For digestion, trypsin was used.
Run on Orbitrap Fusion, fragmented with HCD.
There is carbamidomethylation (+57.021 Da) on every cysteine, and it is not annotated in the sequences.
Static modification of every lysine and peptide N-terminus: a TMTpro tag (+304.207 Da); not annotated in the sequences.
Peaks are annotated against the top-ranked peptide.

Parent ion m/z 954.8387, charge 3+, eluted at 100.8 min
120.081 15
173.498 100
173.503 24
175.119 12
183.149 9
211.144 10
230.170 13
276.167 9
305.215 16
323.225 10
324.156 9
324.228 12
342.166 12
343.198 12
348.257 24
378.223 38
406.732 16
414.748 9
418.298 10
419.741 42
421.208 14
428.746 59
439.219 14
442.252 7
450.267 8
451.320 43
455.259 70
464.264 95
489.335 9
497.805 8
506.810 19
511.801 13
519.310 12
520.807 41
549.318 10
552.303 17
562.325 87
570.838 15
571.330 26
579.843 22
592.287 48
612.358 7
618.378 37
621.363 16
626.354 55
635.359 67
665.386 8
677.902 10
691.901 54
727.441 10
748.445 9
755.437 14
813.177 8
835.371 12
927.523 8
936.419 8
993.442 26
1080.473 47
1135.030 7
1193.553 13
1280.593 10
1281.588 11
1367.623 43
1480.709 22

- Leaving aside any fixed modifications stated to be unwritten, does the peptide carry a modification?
  None to report.

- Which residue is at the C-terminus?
  Arginine, R.

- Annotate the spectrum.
  175.119 → y1
592.287 → y5
835.371 → y8
936.419 → y9
993.442 → y10
1080.473 → y11
1193.553 → y12
1280.593 → y13
1367.623 → y14
1480.709 → y15
519.310 → b2
618.378 → b3
755.437 → b4
378.223 → b4^2+
428.746 → b5^2+
927.523 → b6
464.264 → b6^2+
520.807 → b7^2+
571.330 → b8^2+
635.359 → b9^2+
691.901 → b10^2+
748.445 → b11^2+
419.741 → b5-H2O^2+
455.259 → b6-H2O^2+
511.801 → b7-H2O^2+
562.325 → b8-H2O^2+
626.354 → b9-H2O^2+
727.441 → a4
343.198 → int. ITQ
305.215 → cleaved tag
1281.588 → y13 13C

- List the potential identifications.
  DVVHTAITQIISSLSGTGADLCGSR
ID confidence: 99%

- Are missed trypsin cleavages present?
  No, none.

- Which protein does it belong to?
  NBAS subunit of NRZ tethering complex (Nbas, F1M0U5), residues 2057 to 2081; number of other genes with the same peptide: 1.